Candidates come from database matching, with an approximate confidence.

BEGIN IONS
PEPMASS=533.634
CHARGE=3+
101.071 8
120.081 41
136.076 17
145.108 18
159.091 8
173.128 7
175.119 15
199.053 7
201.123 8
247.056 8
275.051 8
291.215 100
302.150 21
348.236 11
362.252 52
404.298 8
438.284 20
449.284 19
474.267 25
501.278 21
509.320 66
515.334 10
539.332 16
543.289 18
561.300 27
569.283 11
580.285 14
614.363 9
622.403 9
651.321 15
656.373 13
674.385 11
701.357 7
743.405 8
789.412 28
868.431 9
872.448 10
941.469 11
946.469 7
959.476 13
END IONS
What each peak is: [(120.081, "imm F"), (145.108, "whole tag"), (173.128, "int SL-28"), (201.123, "int SL"), (291.215, "y1"), (362.252, "y2"), (474.267, "b3"), (509.320, "y3"), (543.289, "b4-18"), (561.300, "b4"), (622.403, "y4"), (656.373, "b5-18"), (674.385, "b5"), (789.412, "b6"), (872.448, "b7-18"), (959.476, "b8-18")]
ID: (itraq4)-SLESLDTSLFAK(itraq4) - very high
Formula: C66[13C]6H119N15[15N]2O23
Monoisotopic mass: 1597.8807 Da
Matched intensity: 61%
Bonds covered: 8 of 11
Source protein: Splicing factor 3A subunit 3 (Sf3a3, Q9D554)
Species: Mus musculus
Measured neutral mass: 1597.880 Da
Residues the ladder does not order: S1-E3, T7-S8

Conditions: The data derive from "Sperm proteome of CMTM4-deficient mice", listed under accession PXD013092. Sampled organism(s): Mus musculus. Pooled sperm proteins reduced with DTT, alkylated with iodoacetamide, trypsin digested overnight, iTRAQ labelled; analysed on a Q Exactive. Digestion: trypsin. MS instrument: Q Exactive.